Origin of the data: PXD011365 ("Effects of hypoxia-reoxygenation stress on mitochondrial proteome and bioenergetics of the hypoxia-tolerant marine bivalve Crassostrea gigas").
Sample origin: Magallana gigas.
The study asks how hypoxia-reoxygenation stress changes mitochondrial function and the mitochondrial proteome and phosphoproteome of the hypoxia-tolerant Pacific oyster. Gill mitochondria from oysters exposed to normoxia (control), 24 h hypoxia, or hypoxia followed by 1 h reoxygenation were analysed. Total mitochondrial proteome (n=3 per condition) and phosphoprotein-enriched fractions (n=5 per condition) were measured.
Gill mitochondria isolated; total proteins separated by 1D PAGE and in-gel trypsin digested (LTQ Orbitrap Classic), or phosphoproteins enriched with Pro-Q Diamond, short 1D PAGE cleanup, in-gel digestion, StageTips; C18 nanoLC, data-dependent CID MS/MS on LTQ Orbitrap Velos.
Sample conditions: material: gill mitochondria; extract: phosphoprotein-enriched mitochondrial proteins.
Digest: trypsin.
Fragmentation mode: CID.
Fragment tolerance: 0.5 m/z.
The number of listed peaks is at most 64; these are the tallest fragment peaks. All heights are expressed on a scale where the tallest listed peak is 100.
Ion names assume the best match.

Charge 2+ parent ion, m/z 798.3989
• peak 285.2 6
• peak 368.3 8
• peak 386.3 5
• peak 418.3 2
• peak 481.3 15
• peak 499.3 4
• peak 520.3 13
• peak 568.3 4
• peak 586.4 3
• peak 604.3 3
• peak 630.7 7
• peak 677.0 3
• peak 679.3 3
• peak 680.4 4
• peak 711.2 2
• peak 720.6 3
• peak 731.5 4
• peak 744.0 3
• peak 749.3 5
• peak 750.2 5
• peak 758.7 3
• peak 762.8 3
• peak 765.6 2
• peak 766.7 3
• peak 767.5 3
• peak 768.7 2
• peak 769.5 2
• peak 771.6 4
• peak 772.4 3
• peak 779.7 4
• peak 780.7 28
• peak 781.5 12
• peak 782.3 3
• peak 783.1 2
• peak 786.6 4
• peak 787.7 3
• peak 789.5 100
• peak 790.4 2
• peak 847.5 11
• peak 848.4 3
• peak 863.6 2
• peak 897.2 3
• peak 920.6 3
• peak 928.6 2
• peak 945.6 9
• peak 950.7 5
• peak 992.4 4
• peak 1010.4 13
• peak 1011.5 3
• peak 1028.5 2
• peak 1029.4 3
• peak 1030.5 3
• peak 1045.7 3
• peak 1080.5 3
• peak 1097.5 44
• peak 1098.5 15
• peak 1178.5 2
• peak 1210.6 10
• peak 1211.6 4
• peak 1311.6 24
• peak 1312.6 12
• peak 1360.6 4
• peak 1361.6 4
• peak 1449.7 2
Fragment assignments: 418.3 -> y4, 604.3 -> y6 +GE, 847.5 -> y8 +NE, 1010.4 -> y9 +Y, 1097.5 -> y10 +S, 1210.6 -> y11 +I, 1311.6 -> y12 +T, 285.2 -> b2 +(+57.02)-VQ, 386.3 -> b3 +T, 499.3 -> b4 +I, 749.3 -> b6 +SY, 1178.5 -> b10, 1449.7 -> b13 +TVA, 1080.5 -> y10-NH3, 368.3 -> b3-H2O, 481.3 -> b4-H2O, 568.3 -> b5-H2O, 731.5 -> b6-H2O, 1360.6 -> b12-H2O, 1361.6 -> b12-NH3, 789.5 -> precursor-H2O^2, 848.4 -> y8 isotope, 1011.5 -> y9 isotope, 1098.5 -> y10 isotope, 1211.6 -> y11 isotope, 1312.6 -> y12 isotope
Peptide candidates:
1) (+57.02)-VQTISYNEGETVAK (80%)
Observed mass: 1594.783 Da